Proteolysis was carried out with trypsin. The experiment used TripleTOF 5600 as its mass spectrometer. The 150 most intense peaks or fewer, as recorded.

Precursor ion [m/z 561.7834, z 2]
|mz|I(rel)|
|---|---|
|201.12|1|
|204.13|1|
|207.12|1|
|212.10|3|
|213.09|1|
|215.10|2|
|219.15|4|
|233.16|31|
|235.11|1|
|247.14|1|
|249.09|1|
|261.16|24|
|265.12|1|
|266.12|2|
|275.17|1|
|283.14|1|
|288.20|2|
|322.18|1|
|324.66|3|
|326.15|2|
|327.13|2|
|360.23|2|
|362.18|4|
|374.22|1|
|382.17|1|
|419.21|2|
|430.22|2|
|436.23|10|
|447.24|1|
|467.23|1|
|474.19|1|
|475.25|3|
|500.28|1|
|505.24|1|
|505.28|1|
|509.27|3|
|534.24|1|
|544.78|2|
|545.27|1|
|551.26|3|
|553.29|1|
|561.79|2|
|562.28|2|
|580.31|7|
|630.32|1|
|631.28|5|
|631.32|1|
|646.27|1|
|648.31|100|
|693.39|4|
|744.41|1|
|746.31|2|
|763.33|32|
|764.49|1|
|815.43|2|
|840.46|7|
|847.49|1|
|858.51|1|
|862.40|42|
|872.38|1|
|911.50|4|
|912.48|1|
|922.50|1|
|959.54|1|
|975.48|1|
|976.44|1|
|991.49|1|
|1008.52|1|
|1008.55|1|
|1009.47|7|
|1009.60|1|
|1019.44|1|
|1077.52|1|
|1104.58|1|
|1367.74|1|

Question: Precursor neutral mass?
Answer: Using (m/z − 1.00728) × 2, the mass is 1121.552 Da.

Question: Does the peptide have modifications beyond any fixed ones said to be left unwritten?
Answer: The answer is no.

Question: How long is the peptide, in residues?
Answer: Its length is 9 residues.

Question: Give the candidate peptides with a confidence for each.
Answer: LFVDPDNFR
Assignment confidence: confident, 99%
Competing matches: none found

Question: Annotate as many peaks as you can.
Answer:
ion	m/z
int. DP	213.09
int. VD	215.10
a2	233.16
int. FV	247.14
b2	261.16
y2	322.18
y5++	324.66
int. PDN	327.13
b3	360.23
y6++	382.17
y3-NH3	419.21
y3	436.23
b4	475.25
y8++	505.24
y4	551.26
y5-NH3	631.28
y5	648.31
y6-NH3	746.31
y6	763.33
y7	862.40
y8	1009.47

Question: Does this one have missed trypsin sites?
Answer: Missed sites: 0.

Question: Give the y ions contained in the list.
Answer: y2, y3, y4, y5, y6, y7 and y8.

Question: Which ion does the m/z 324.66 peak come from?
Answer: m/z 324.66 is y5++: the last 5 residues (PDNFR), charge 2+.